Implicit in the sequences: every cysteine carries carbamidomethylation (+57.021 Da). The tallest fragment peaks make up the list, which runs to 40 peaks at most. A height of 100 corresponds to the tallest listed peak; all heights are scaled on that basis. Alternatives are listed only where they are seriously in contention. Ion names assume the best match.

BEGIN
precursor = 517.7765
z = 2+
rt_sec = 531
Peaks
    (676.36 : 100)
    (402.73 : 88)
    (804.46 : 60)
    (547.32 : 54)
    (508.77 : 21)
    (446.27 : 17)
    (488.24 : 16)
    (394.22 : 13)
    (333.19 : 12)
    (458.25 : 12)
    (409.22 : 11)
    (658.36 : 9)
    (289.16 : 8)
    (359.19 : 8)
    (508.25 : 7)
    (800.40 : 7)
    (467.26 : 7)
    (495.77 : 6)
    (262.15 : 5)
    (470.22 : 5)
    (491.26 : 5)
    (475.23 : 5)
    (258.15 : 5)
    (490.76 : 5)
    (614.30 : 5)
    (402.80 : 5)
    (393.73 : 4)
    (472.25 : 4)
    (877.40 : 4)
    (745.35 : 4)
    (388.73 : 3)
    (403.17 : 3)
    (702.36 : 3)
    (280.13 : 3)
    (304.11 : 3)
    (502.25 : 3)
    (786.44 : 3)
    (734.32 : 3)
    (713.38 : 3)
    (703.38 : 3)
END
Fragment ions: y2 +SR (262.15); y3 +A (333.19); y4 +L (446.27); y5 +T (547.32); y6 +E (676.36); y7 +K (804.46); y7++ (402.73); y8++ +E (467.26); b3 +TEK (359.19); b4 +E (488.24); b6 +TL (702.36); y6-H2O (658.36); y7-H2O (786.44); y7-H2O++ (393.73); y7-NH3++ (394.22); y8-H2O++ (458.25); b4-H2O (470.22); precursor-H2O++ (508.77); EK internal (258.15)
Best candidate: TEKETLASR (prob. 99%)
Mods: none
Calculated mass: 1033.5404 Da
Bonds covered: 7 of 8
Source protein: Polyribonucleotide nucleotidyltransferase (pnp, Q1DAM1)
Protein positions: 81-89
Taxon: Myxococcus xanthus
Observed mass: 1033.538 Da

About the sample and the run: Organism: Myxococcus xanthus DK 1622. Recorded for this sample: strain: DK1622 background; material: cells. Digestion of the proteins employed trypsin. The measurements used Orbitrap Exploris 480 as the mass spectrometer and HCD for fragmentation.